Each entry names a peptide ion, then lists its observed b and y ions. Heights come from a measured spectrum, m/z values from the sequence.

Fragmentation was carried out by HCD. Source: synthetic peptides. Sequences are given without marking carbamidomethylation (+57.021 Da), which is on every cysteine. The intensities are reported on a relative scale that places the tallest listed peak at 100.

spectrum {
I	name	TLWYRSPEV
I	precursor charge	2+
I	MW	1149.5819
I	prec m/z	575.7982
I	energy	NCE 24
#Peak m/z,I(rel),Annotation
118.086,4,y1
215.139,36,b2
344.182,4,y3
401.218,7,b3
431.214,4,y4
452.737,1,b7^2
468.732,44,y7^2
517.259,6,b8^2
525.274,3,y8^2
587.315,9,y5
720.383,3,b5
750.378,35,y6
807.415,6,b6
936.457,100,y7
1033.510,8,b8
}

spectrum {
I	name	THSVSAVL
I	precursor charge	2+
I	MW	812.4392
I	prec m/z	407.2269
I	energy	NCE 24
#Peak m/z,I(rel),Annotation
132.102,82,y1
231.170,10,y2
239.114,5,b2
292.145,2,b6^2
326.146,3,b3
341.680,3,b7^2
425.214,5,b4
512.246,5,b5
583.283,100,b6
682.352,80,b7
}

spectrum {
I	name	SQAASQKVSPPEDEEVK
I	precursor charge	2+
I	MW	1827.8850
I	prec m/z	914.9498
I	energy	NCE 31
#Peak m/z,I(rel),Annotation
147.113,12,y1
216.098,30,b2
246.181,20,y2
287.135,42,b3
358.172,23,b4
375.224,5,y3
445.204,10,b5
504.266,15,y4
573.263,10,b6
619.293,11,y5
701.358,5,b7
727.842,3,b14^2
736.367,6,y13^2
771.886,9,y14^2
792.363,5,b15^2
800.426,45,b8
807.404,12,y15^2
845.389,10,y7
887.458,52,b9
942.441,100,y8
1029.474,84,y9
1128.542,41,y10
1256.637,24,y11
1325.633,10,b13
1384.695,4,y12
1471.728,11,y13
1542.765,3,y14
1613.802,3,y15
}

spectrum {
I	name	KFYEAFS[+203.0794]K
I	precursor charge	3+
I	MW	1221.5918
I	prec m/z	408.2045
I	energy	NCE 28
#Peak m/z,I(rel),Annotation
147.113,100,y1
276.171,56,b2
439.234,11,b3
639.314,39,b5
786.382,17,b6
}

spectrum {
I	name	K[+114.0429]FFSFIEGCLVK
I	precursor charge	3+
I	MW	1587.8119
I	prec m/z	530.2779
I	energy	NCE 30
#Peak m/z,I(rel),Annotation
147.113,10,y1
246.181,9,y2
359.265,4,y3
390.214,5,b2
409.726,5,y7^2
442.737,1,b6^2
519.296,4,y4
537.282,8,b3
576.317,50,y5
624.314,21,b4
705.360,100,y6
771.382,81,b5
818.444,23,y7
884.466,11,b6
965.512,2,y8
}

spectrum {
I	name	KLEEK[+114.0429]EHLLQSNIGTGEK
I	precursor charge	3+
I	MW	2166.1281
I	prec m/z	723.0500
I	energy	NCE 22
#Peak m/z,I(rel),Annotation
147.113,12,y1
242.186,12,b2
276.155,5,y2
333.177,8,y3
371.229,5,b3
434.225,5,y4
491.246,19,y5
500.271,6,b4
504.759,36,b7^2
561.301,94,b8^2
580.320,8,y11^2
617.843,100,b9^2
648.849,18,y12^2
681.872,56,b10^2
713.370,19,y13^2
718.373,26,y7
725.388,19,b11^2
782.410,14,b12^2
805.405,45,y8
834.439,20,y14^2
838.952,19,b13^2
867.463,11,b14^2
871.452,8,b6
898.961,19,y15^2
917.987,11,b15^2
933.464,57,y9
946.497,5,b16^2
963.482,79,y16^2
1008.511,11,b7
1011.019,24,b17^2
1020.024,90,y17^2
1046.548,54,y10
1159.632,11,y11
}

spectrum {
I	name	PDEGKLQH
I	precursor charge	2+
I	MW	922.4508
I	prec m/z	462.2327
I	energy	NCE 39
#Peak m/z,I(rel),Annotation
156.077,100,y1
213.087,35,b2
284.135,9,y2
342.130,10,b3
397.219,15,y3
399.151,5,b4
413.706,3,y7^2
527.246,5,b5
582.336,12,y5
640.330,5,b6
711.378,10,y6
768.389,2,b7
826.405,19,y7
}